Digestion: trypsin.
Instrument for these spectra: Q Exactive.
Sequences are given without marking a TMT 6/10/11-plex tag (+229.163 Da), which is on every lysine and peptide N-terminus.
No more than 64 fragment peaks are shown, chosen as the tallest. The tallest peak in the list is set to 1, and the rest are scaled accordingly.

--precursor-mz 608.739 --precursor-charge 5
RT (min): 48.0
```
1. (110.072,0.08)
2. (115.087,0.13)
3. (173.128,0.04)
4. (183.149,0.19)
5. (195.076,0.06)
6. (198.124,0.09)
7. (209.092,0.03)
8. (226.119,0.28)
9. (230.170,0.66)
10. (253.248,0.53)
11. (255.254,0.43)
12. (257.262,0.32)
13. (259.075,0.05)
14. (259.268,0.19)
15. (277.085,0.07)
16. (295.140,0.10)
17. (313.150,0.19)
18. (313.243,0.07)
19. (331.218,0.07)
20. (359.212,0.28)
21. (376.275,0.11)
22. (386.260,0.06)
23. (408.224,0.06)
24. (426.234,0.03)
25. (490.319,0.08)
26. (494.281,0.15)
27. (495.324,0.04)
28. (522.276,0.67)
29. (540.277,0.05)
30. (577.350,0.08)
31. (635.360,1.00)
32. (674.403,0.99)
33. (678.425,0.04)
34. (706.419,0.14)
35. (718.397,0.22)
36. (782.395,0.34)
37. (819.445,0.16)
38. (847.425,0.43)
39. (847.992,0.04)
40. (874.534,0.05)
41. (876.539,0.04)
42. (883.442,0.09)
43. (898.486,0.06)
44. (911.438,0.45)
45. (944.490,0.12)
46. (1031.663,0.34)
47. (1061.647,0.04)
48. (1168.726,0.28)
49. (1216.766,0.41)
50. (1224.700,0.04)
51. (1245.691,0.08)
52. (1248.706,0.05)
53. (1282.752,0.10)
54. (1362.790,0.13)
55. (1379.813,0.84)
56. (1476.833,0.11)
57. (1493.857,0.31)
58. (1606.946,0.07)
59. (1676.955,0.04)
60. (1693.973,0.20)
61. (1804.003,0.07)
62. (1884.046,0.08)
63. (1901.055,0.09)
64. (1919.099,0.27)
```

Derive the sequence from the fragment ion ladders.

For precursor m/z 608.739 and charge 5+: neutral mass 3038.659 Da.

y series, C-terminal residue first, counted from water plus a proton (19.018):
y1 376.275: +357.257 = K(+229.16)
y2 490.319: +114.044 = N
y3 577.350: +87.031 = S
y4 674.403: +97.053 = P
y5 1031.663: +357.260 = K(+229.16)
y6 1168.726: +137.063 = H
y7 1282.752: +114.026 = N
y8 1379.813: +97.061 = P
y9 1493.857: +114.044 = N
y10 1606.946: +113.089 = L/I
y11 1693.973: +87.027 = S
y13 1919.099: +225.126 = a gap (could be P + Q, in either order)
Gap from the last y ion to MH+: 1120.57 = a gap (residues unknown)

Reading from the N-terminal end, the b series starts at a proton (1.007):
b1 359.212: +358.205 = E with the terminal +229.16
b2 522.276: +163.064 = Y
b3 635.360: +113.084 = L/I
b4 782.395: +147.035 = M(+15.99)
b5 911.438: +129.043 = E

From b 911.438, y 1919.099 and the neutral mass: 210.14 = a gap (could be L/I + P, in either order)

Combined: EYLM[Oxidation]E{210.14}{225.126}SLNPNHKPSNK. These steps give only the mass of each gap. L stands for leucine or isoleucine, which have the same mass.

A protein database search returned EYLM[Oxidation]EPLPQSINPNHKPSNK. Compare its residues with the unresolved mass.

210.14: PL, 210.137 by calculation
225.126: PQ, 225.111 by calculation
Total: 3038.647 Da calculated, 3038.659 Da from the precursor.

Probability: 0.99
Labelled peaks:
110.072 imm H
198.124 int PQ-CO
226.119 int PQ
230.170 cleaved tag
259.075 int M[Oxidation]E-H2O
277.085 int M[Oxidation]E
295.140 int PQS-H2O
313.150 int PQS
331.218 a1
359.212 b1
376.275 y1
426.234 int LPQS
490.319 y2
494.281 a2
495.324 int HK
522.276 b2
540.277 int PQSIN
577.350 y3
635.360 b3
674.403 y4
706.419 int PNHK
718.397 b4-CH4SO
782.395 b4
883.442 a5
911.438 b5
944.490 b6-CH4SO
1031.663 y5
1168.726 y6
1282.752 y7
1362.790 y8-NH3
1379.813 y8
1476.833 y9-NH3
1493.857 y9
1606.946 y10
1676.955 y11-NH3
1693.973 y11
1919.099 y13